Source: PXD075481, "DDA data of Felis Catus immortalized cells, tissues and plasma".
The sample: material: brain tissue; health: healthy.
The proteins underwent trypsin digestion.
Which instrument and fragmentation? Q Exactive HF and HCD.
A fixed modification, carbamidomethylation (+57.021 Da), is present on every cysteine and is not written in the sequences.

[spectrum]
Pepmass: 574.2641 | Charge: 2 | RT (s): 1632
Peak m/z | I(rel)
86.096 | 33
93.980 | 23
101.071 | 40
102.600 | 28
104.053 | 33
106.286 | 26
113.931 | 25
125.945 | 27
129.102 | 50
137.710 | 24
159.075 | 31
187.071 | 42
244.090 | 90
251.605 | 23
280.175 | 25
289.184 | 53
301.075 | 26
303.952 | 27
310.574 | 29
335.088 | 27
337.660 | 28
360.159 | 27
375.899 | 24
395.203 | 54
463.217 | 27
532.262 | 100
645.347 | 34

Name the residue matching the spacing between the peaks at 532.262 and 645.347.
The gap amounts to 113.085; the matching residue is leucine or isoleucine (L/I) at residue mass 113.084.

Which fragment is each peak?
395.203 = y3, 532.262 = y4, 645.347 = y5, 187.071 = b2, 244.090 = b3, 159.075 = a2, 86.096 = imm(L/I), 101.071 = imm(Q), 104.053 = imm(M)

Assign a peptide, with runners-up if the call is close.
DAGMQLHGYR - 99%

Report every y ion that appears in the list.
y3, y4 and y5.

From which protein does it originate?
Aspartate aminotransferase (GOT2, A0ABI7W0V2), residues 128 to 137.

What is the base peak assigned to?
The ion y4 gives the peak at m/z 532.262; it corresponds to the last 4 residues (HGYR), charge 1+.